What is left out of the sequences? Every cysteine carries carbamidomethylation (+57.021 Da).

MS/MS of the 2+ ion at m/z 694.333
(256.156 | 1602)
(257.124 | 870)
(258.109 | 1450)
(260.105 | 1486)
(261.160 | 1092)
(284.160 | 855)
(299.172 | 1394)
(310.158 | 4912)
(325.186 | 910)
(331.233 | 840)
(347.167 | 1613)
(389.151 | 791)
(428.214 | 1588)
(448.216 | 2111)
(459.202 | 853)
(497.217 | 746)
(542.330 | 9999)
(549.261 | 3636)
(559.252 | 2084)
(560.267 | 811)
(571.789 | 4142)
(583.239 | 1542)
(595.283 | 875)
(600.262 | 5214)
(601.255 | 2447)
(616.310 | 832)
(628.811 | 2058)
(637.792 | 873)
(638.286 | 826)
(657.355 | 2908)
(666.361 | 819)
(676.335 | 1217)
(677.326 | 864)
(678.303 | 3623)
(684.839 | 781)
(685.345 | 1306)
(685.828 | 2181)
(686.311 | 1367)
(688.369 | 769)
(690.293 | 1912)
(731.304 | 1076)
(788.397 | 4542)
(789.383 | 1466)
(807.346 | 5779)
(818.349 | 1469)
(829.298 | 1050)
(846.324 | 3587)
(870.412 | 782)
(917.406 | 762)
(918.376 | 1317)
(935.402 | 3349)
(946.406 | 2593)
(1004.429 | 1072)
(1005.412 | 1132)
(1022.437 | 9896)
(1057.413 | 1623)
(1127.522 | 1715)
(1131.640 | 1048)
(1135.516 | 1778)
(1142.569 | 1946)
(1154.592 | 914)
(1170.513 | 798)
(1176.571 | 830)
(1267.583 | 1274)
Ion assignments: y7 at 870.412; y9 +EQ at 1127.522; y10++ +F at 637.792; b2 +LF at 261.160; p-NH3++ at 685.828
Assignment: LFEQDWHAVDK [90%]
Formula: C64H90N16O19
Calculated monoisotopic mass: 1386.6568 Da
Bonds covered: 3 of 10
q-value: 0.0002
Protein match: Uncharacterized protein (MXAN_6084, Q1CZF4)
Protein's organism: Myxococcus xanthus

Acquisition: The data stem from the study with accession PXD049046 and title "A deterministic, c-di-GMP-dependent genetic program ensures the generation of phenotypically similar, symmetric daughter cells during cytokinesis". This sample is of Myxococcus xanthus origin. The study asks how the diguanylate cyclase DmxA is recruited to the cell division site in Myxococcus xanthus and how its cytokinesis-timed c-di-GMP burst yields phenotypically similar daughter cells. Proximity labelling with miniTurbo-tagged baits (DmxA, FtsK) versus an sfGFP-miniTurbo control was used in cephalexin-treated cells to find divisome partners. Conditions of this sample: material: cells; treatment: biotin 100 µM and cephalexin 35 µg/ml; time: 4 h; medium: 1% CTT liquid medium; extract: streptavidin enrichment of biotinylated proteins, on-bead tryptic digest. The sample was digested using trypsin. Instrument: Orbitrap Exploris 480 (fragmentation by HCD).